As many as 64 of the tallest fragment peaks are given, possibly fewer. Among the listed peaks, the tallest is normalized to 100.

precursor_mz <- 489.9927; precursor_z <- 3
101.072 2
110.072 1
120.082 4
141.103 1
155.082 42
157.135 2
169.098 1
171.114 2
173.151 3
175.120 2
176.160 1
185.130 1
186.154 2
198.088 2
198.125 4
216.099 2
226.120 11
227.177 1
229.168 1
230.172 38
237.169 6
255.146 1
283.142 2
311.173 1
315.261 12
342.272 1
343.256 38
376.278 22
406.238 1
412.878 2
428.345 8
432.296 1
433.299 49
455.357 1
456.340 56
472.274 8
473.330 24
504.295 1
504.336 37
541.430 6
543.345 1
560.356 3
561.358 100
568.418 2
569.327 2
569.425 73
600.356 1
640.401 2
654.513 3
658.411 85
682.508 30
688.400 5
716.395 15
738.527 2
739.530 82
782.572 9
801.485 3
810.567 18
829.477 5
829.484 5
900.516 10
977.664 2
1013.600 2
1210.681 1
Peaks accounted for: y1+ +K[+229.1629] (376.28), y2+ +G (433.30), y3+ +A (504.34), y4+ +G (561.36), y5+ +P (658.41), b1+ +[+229.1629]-L (343.26), b2+ +I (456.34), b3+ +L (569.43), b4+ +L (682.51), b5+ +G (739.53), b6+ +A (810.57), y4-H2O+ (543.35), a1+ (315.26), a2+ (428.35), a3+ (541.43), a4+ (654.51), a6+ (782.57), internal AP-CO (141.10), internal PG (155.08), internal AP (169.10), internal LG (171.11), internal GAP (226.12), internal IL (227.18), internal GAPG (283.14), tag ion (230.17)
Best candidate: [+229.1629]-LILLGAPGAGK[+229.1629] (confidence 99%)
Modifications: a TMT 6/10/11-plex tag on the N-terminus and a TMT 6/10/11-plex tag on K11
Molecular formula: C63[13C]8H124N14[15N]2O16
Calculated mass: 1466.9590 Da
Precursor error: -1.9 ppm
Share of listed intensity explained: 84%
Taxon: Cupriavidus necator
Residues the ladder does not order: none

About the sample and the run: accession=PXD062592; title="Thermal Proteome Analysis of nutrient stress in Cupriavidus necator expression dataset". The sample was prepared from Cupriavidus necator H16. Experimental condition: strain: H16; material: cells. Digestion enzyme: trypsin. Acquisition instrument: Q Exactive. Fragment m/z values are singly charged equivalents where a charge could be assigned, and as recorded otherwise.